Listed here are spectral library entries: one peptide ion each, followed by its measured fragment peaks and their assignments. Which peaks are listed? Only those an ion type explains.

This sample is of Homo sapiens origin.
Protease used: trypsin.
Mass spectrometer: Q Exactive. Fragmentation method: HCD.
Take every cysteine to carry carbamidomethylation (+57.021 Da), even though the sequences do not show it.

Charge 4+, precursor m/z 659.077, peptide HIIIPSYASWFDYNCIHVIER
[
110.071;452 H immonium
120.080;328 F immonium
133.043;32 C(cam) immonium
136.075;1000 Y immonium
158.093;76 y1-NH3+
159.091;733 W immonium
175.118;260 y1+
207.112;37 internal YA-CO
223.154;187 a2+
235.106;76 internal YA
246.123;127 internal SW-CO
251.101;52 internal SY
251.149;201 b2+
274.118;112 internal SW
304.164;50 y2+
346.223;137 b3-H2O+
364.233;161 b3+
403.729;100 b7-H2O++
412.736;57 b7++
417.246;115 y3+
448.254;122 b8++
477.317;234 b4+
491.768;49 b9++
516.310;117 y4+
551.255;79 y12+++
575.804;58 b10-H2O++
580.273;36 y13+++
602.298;124 y9++
643.392;133 b6-H2O+
653.371;222 y5+
654.826;227 precursor-NH3++++
733.346;594 y11++
766.459;69 y6+
824.467;125 b7+
826.380;182 y12++
869.902;214 y13++
895.500;95 b8+
905.420;65 y14++
926.476;70 y7+
964.520;137 b9-H2O+
982.534;129 b9+
1040.532;82 y8+
1203.585;48 y9+
1318.623;42 y10+
]
Match probability: 0.99

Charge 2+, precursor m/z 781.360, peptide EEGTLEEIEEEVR
[
112.086;54 R-NH3 immonium
131.081;526 internal GT-CO
141.065;257 internal GT-H2O
158.092;226 y1-NH3+
159.076;244 internal GT
169.060;101 internal EG-H2O
175.118;759 y1+
187.070;54 internal EG
187.143;175 internal TL-CO
197.127;104 internal TL-H2O
215.138;316 internal TL
225.122;43 internal LE-H2O
231.097;604 a2+
241.081;897 b2-H2O+
243.133;406 internal LE
257.160;137 y2-NH3+
259.091;677 b2+
274.186;621 y2+
288.118;62 a3+
298.102;186 b3-H2O+
316.112;94 b3+
326.170;72 internal TLE-H2O
344.181;41 internal TLE
370.123;85 internal EEE-H2O
372.178;239 internal LEE
388.133;101 internal EEE
399.149;616 b4-H2O+
401.201;49 internal EGTL
403.228;267 y3+
417.159;140 b4+
501.218;72 internal EEIE
502.249;62 a5+
512.233;316 b5-H2O+
514.257;43 y4-H2O+
530.244;128 b5+
532.271;435 y4+
573.286;38 y9++
641.276;195 b6-H2O+
643.307;124 y5-H2O+
652.320;60 y11++
659.286;88 b6+
661.313;773 y5+
770.318;133 b7-H2O+
772.358;218 precursor-H2O++
774.397;678 y6+
788.327;60 b7+
883.402;75 b8-H2O+
885.428;131 y7-H2O+
901.412;52 b8+
903.438;846 y7+
1014.470;149 y8-H2O+
1032.480;1000 y8+
1145.564;426 y9+
1246.612;68 y10+
1303.633;229 y11+
]
Match probability: 0.99

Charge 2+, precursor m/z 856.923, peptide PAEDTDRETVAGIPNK
[
112.087;17 R-NH3 immonium
129.102;301 y1-H2O+
130.086;79 y1-NH3+
141.102;75 a2+
147.112;124 y1+
148.114;14 y1+ iso1
169.097;77 b2+
184.107;84 internal PN-CO
212.102;316 internal PN
228.134;23 internal VAG
243.143;35 y2-H2O+
244.128;136 y2-NH3+
261.155;281 y2+
298.139;51 b3+
340.195;76 y3-H2O+
341.179;156 y3-NH3+
358.207;1000 y3+
413.165;44 b4+
457.697;18 b8++
471.293;23 y4+
499.206;15 b9-H2O++
508.219;48 b9++
528.311;31 y5+
593.266;15 b11++
599.347;34 y6+
612.773;26 b12-H2O++
621.779;63 b12++
629.238;50 b6+
650.847;28 y12++
708.363;19 y13++
768.302;19 b7-NH3+
772.878;17 y14++
785.337;28 b7+
847.919;39 precursor-H2O++
848.419;73 precursor-NH3++
886.390;16 a8+
914.374;25 b8+
987.440;18 a9+
1015.423;42 b9+
1084.612;23 y10+
1086.507;37 a10+
1114.497;44 b10+
1157.545;30 a11+
1185.527;68 b11+
1214.564;56 a12+
1242.552;262 b12+
1327.642;517 a13+
1355.637;579 b13+
]
Match probability: 0.99

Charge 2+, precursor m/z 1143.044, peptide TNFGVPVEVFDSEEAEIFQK
[
120.081;350 F immonium
129.102;79 y1-H2O+
147.112;53 y1+
169.133;379 internal VP-CO
188.101;36 a2+
197.128;271 internal VP
198.086;45 b2-H2O+
199.069;46 b2-NH3+
201.122;55 internal VE-CO
205.097;84 internal FG
216.097;615 b2+
229.116;71 internal VE
234.122;57 internal NF-CO
257.159;53 y2-H2O+
258.143;134 y2-NH3+
262.118;152 internal NF
275.170;83 y2+
276.132;44 internal FQ
304.163;39 internal FGV
319.140;81 internal NFG
326.170;397 internal PVE
345.152;49 b3-H2O+
363.165;144 b3+
402.175;104 b4-H2O+
403.160;217 b4-NH3+
418.207;39 internal NFGV
420.187;419 b4+
422.238;198 y3+
425.240;164 internal VPVE
491.261;239 a5+
501.243;167 b5-H2O+
502.230;217 b5-NH3+
519.254;671 b5+
535.320;125 y4+
572.302;34 internal PVEVF
664.365;85 y5+
687.332;92 internal PVEVFD
715.370;69 b7+
735.397;62 y6+
844.404;45 b8+
864.432;63 y7+
883.926;229 y15++
926.453;33 b9-NH3+
943.474;66 b9+
993.475;32 y8+
1035.499;83 y18++
1080.511;149 y9+
1134.539;78 precursor-NH3++
1195.550;103 y10+
1342.614;192 y11+
1441.678;99 y12+
1570.716;101 y13+
1750.790;36 b16+
1766.851;1000 y15+
]
Match probability: 0.98

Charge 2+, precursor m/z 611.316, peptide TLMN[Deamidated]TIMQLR
[
158.092;46 y1-NH3+
175.118;129 y1+
187.143;1000 a2+
197.127;23 b2-H2O+
215.138;419 b2+
217.080;21 internal N[Deamidated]T
219.080;13 internal MN[Deamidated]-CO
247.073;47 internal MN[Deamidated]
260.106;35 internal MQ
271.176;31 y2-NH3+
288.202;41 y2+
312.155;26 internal N[Deamidated]TI-H2O
330.111;31 internal MN[Deamidated]T-H2O
330.165;14 internal N[Deamidated]TI
346.178;23 b3+
348.120;47 internal MN[Deamidated]T
373.188;13 internal IMQ
381.218;16 y6++
399.236;14 y3-NH3+
416.260;55 y3+
443.191;26 b4-H2O+
461.205;35 b4+
495.248;24 y8-H2O++
504.254;50 y8++
530.275;16 y4-NH3+
544.243;14 b5-H2O+
547.300;197 y4+
562.257;20 b5+
602.307;42 precursor-H2O++
657.328;19 b6-H2O+
660.384;113 y5+
761.431;182 y6+
858.450;27 y7-H2O+
876.458;271 y7+
989.483;31 y8-H2O+
1007.497;465 y8+
]
Match probability: 0.99

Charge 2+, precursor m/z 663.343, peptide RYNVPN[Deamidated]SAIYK
[
112.086;129 R-NH3 immonium
129.102;1000 y1-H2O+
130.086;455 y1-NH3+
136.075;843 Y immonium
147.112;663 y1+
292.166;67 y2-H2O+
310.175;480 y2+
417.188;113 b3-NH3+
434.212;97 b3+
505.287;191 a4+
533.282;258 b4+
581.326;68 y5+
654.824;104 precursor-NH3++
728.332;83 b6-NH3+
745.364;393 b6+
814.384;146 b7-H2O+
815.372;72 b7-NH3+
832.396;171 b7+
875.436;309 a8+
903.429;429 b8+
988.519;411 a9+
1016.513;343 b9+
1151.561;74 y10-H2O+
]
Match probability: 0.98